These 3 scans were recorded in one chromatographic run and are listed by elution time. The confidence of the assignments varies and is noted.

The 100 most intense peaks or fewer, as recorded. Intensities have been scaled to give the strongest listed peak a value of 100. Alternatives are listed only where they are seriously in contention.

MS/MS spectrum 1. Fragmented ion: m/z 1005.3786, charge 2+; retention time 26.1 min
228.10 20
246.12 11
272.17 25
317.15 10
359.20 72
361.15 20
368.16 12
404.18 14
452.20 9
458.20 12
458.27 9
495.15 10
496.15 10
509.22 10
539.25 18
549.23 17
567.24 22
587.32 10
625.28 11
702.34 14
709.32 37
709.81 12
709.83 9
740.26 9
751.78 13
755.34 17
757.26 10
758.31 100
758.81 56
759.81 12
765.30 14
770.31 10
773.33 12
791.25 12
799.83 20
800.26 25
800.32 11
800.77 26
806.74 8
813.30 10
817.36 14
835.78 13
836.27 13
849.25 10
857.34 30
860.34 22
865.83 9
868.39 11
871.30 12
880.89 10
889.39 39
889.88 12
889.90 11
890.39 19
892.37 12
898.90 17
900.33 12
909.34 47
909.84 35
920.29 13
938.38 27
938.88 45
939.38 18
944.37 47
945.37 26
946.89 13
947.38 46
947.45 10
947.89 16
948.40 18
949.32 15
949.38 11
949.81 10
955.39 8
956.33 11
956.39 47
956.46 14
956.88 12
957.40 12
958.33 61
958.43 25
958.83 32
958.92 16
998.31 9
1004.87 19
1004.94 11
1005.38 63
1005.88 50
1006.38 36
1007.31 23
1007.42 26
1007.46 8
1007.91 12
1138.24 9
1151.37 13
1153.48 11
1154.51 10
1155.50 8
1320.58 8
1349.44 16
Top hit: EPST(+79.97)PPS(+79.97)PISSSSSSC(+57.02)SR
Chance of being right: 85%
Could also be: EPS(+79.97)TPPS(+79.97)PISSSSSSC(+57.02)SR (5%)
Precursor mass error: -3.0 ppm
Organism: Homo sapiens
Fragment annotation, assuming the first: [(404.18, "y3-H2O"), (495.15, "b4"), (509.22, "y4"), (709.32, "y14-H3PO4(2+)"), (758.31, "y14(2+)"), (758.81, "y14(2+)+i"), (770.31, "y7"), (799.83, "y15-H3PO4(2+)"), (800.32, "y15-H3PO4(2+)+i"), (857.34, "y8"), (944.37, "y9"), (945.37, "y9+i"), (956.39, "precursor-H3PO4(2+)"), (1005.38, "precursor(2+)"), (1005.88, "precursor(2+)+i"), (1006.38, "precursor(2+)+2i"), (1154.51, "y11"), (1320.58, "y13-H3PO4")]

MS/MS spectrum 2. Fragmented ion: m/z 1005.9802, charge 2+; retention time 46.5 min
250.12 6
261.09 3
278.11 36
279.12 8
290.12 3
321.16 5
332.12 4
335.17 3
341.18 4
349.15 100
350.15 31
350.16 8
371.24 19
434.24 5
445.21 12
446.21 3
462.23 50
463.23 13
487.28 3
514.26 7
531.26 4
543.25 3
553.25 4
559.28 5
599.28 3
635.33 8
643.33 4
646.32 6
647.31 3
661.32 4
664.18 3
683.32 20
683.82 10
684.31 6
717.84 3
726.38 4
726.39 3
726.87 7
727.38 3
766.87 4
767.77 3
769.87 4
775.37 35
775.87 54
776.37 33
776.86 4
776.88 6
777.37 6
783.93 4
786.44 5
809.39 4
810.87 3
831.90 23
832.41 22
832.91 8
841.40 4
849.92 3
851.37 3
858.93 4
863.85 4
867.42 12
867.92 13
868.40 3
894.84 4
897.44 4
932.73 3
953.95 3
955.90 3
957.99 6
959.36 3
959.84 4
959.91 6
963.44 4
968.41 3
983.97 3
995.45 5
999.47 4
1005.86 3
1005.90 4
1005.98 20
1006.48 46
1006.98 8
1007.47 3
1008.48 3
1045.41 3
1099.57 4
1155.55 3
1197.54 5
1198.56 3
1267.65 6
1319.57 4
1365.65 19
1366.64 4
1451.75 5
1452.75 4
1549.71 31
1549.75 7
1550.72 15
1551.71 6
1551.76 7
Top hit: NYALPSPATTEGGSLT(+79.97)PVR
Chance of being right: 85%
Could also be: NYALPSPATTEGGS(+79.97)LTPVR (15%)
Precursor mass error: -0.0 ppm
Organism: Homo sapiens
Fragment annotation, assuming the first: [(250.12, "a2"), (261.09, "b2-NH3"), (278.11, "b2"), (321.16, "a3"), (332.12, "b3-NH3"), (349.15, "b3"), (350.15, "b3+i"), (371.24, "y3"), (445.21, "b4-NH3"), (462.23, "b4"), (463.23, "b4+i"), (559.28, "b5"), (599.28, "y11(2+)"), (646.32, "b6"), (647.31, "y5-H2O"), (683.32, "y13(2+)"), (683.82, "y13(2+)+i"), (717.84, "y14-H2O(2+)"), (726.38, "y15-H3PO4(2+)"), (775.37, "y15(2+)"), (775.87, "y15(2+)+i"), (776.37, "y15(2+)+2i"), (776.86, "y15(2+)+3i"), (809.39, "y7"), (831.90, "y16(2+)"), (832.41, "y16(2+)+i"), (832.91, "y16(2+)+2i"), (858.93, "y17-NH3(2+)"), (867.42, "y17(2+)"), (867.92, "y17(2+)+i"), (897.44, "b9-H2O"), (995.45, "y9"), (999.47, "b10-NH3"), (1005.98, "precursor(2+)"), (1006.48, "precursor(2+)+i"), (1006.98, "precursor(2+)+2i"), (1099.57, "y11-H3PO4"), (1197.54, "y11"), (1267.65, "y13-H3PO4"), (1365.65, "y13"), (1366.64, "y13+i"), (1451.75, "y15-H3PO4"), (1452.75, "y15-H3PO4+i"), (1549.71, "y15"), (1550.72, "y15+i")]

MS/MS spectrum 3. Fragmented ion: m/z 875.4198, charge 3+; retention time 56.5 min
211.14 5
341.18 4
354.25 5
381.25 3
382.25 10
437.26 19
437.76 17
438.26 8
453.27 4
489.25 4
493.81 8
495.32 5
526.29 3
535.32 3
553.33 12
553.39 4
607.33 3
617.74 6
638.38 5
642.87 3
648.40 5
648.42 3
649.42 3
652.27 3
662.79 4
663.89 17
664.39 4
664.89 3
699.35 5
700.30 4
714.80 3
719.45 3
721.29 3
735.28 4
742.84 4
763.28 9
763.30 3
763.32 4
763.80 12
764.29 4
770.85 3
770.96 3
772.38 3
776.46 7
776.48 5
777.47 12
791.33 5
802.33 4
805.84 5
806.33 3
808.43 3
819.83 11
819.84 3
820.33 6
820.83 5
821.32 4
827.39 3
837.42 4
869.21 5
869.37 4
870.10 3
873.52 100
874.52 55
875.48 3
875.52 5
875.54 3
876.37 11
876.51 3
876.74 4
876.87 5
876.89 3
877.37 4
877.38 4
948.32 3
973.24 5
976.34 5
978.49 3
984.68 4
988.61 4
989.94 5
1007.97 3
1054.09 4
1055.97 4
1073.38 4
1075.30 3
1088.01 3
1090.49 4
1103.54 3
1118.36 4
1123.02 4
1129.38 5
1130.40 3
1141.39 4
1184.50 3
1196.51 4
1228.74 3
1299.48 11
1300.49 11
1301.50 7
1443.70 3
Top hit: GIPLATGDT(+79.97)S(+79.97)PEPELLPGAPLPPPK
Chance of being right: 80%
Could also be: GIPLAT(+79.97)GDTS(+79.97)PEPELLPGAPLPPPK (15%)
Organism: Homo sapiens
Fragment annotation, assuming the first: [(381.25, "b4"), (437.26, "y9(2+)"), (437.76, "y9(2+)+i"), (438.26, "y9(2+)+2i"), (493.81, "y10(2+)"), (535.32, "b6-H2O"), (553.33, "b6"), (648.40, "y6"), (719.45, "y7"), (776.46, "y8"), (808.43, "b9-H3PO4"), (873.52, "y9"), (874.52, "y9+i"), (875.52, "y9+2i"), (1007.97, "y18(2+)"), (1073.38, "b10"), (1228.74, "y12"), (1299.48, "b12"), (1300.49, "b12+i"), (1301.50, "b12+2i")]

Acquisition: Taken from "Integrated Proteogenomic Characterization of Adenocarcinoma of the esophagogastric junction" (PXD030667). Material from Homo sapiens was analysed. Proteogenomic study of adenocarcinoma of the esophagogastric junction (AEG), profiling the proteome and phosphoproteome of tumor tissues and paired normal adjacent tissues from 103 untreated patients. Tumor versus normal differences and proteomic subtypes of tumors were examined. Digest: trypsin. The experiment used autoflex as its mass spectrometer.